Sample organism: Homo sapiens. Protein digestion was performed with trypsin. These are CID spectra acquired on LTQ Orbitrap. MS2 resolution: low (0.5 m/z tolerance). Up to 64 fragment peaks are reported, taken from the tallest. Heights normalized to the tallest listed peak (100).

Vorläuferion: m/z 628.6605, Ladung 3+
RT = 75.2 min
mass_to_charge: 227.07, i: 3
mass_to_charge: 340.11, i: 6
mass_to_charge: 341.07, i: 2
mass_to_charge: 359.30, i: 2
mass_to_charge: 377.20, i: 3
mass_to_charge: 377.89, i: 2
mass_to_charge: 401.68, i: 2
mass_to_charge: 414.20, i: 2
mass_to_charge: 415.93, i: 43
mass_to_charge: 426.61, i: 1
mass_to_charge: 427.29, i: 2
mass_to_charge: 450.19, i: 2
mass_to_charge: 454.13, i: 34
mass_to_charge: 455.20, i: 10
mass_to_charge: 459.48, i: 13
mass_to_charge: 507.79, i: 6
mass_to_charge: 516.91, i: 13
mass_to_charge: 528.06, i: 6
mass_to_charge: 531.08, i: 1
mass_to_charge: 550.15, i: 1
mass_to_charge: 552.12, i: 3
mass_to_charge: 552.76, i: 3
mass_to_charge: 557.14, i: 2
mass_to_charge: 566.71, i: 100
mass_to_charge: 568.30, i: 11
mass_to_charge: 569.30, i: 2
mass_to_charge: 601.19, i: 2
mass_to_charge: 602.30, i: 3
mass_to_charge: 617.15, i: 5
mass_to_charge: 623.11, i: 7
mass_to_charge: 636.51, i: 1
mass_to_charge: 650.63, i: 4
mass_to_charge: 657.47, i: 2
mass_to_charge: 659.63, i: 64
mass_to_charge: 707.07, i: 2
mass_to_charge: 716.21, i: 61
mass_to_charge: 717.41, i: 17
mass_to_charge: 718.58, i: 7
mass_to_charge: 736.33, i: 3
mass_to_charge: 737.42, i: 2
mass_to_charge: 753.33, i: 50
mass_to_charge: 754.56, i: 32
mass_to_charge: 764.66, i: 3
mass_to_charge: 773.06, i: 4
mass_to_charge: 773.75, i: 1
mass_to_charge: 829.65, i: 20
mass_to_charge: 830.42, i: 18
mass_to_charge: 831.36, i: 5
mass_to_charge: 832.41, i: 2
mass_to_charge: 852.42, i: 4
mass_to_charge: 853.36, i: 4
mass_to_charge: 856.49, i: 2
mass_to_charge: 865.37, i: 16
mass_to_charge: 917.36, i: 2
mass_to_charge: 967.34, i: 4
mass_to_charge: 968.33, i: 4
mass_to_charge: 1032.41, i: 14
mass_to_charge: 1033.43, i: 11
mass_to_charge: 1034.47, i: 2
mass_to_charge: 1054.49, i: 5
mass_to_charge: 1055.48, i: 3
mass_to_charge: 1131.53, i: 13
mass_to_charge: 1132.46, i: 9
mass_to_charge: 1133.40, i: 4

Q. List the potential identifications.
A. [+229.1629]-EATADISDVWLNLAH (0.99)

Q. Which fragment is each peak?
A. {"y2": 227.07, "y3": 340.11, "y4": 454.13, "y6": 753.33, "y6 2+": 377.20, "y7": 852.42, "y8": 967.34, "y9": 1054.49, "b4": 602.30, "b6 2+": 415.93, "b7": 917.36, "b7 2+": 459.48, "b8": 1032.41, "b8 2+": 516.91, "b9": 1131.53, "b9 2+": 566.71, "b10 2+": 659.63, "b11 2+": 716.21, "b12 2+": 773.06, "b13 2+": 829.65, "b14 2+": 865.37, "y6-NH3": 736.33, "b7-H2O 2+": 450.19, "b8-H2O 2+": 507.79, "y4 iso1": 455.20, "y6-NH3 iso1": 737.42, "b8 iso1": 1033.43, "y9 iso1": 1055.48, "b9 iso1": 1132.46}

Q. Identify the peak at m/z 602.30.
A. m/z 602.30 is labelled b4, which refers to the first 4 residues (EATA), charge 1+.

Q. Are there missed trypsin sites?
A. No, none.

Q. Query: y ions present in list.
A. y2, y3, y4, y6, y7, y8 and y9.